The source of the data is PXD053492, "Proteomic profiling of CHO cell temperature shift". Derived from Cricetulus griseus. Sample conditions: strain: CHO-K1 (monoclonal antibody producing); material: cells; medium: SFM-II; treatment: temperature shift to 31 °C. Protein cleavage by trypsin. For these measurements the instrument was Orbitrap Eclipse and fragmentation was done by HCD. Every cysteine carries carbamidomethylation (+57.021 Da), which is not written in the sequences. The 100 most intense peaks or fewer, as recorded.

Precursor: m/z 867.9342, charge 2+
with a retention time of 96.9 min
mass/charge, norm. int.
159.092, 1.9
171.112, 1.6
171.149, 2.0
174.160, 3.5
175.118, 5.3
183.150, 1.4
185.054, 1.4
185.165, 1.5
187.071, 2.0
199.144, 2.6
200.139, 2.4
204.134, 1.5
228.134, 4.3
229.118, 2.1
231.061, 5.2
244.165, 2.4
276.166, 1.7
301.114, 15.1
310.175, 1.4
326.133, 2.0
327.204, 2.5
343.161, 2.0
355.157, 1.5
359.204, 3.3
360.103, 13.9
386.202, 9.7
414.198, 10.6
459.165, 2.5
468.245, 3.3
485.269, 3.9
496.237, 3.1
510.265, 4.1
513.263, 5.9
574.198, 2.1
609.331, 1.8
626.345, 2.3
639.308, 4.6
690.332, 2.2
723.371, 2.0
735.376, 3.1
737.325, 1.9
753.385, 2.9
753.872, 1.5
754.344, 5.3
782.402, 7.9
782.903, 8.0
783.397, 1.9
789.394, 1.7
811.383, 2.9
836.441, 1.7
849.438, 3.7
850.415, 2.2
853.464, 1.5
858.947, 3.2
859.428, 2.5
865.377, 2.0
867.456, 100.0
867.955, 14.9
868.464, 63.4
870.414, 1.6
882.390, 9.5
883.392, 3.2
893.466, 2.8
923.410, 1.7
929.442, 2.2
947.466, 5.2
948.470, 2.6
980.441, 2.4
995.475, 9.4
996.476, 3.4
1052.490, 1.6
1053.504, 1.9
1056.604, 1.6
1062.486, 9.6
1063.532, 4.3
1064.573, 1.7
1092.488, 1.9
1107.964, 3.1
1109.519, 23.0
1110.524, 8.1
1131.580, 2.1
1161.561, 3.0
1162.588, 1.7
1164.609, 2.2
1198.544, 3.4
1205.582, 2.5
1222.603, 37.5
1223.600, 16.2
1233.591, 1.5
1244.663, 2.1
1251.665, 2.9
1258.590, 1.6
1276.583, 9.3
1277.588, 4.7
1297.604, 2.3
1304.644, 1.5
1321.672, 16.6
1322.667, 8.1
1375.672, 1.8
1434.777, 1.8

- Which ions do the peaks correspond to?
  175.118 (y1 +R) | 276.166 (y2 +T) | 510.265 (y4 +SF) | 639.308 (y5 +E) | 754.344 (y6 +D) | 882.390 (y7 +Q) | 995.475 (y8 +L) | 1109.519 (y9 +N) | 1222.603 (y10 +L) | 1321.672 (y11 +V) | 187.071 (b2 +AD) | 301.114 (b3 +N) | 414.198 (b4 +L) | 513.263 (b5 +V) | 626.345 (b6 +L) | 1092.488 (y9-NH3) | 1205.582 (y10-NH3) | 1304.644 (y11-NH3) | 496.237 (b5-NH3) | 723.371 (b7-NH3) | 836.441 (b8-NH3) | 386.202 (a4) | 485.269 (a5) | 859.428 (precursor-NH3++) | 200.139 (internal-NL-CO) | 228.134 (internal-NL) | 327.204 (internal-NLV) | 343.161 (internal-DNL) | 883.392 (y7 13C) | 996.476 (y8 13C) | 1110.524 (y9 13C) | 1223.600 (y10 13C) | 1322.667 (y11 13C)

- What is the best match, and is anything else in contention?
  ADNLVLNLQDESFTR (0.99)

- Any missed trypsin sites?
  No site was missed.

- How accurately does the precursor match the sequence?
  The mass error is -2.6 ppm, as the calculated m/z is 867.9365.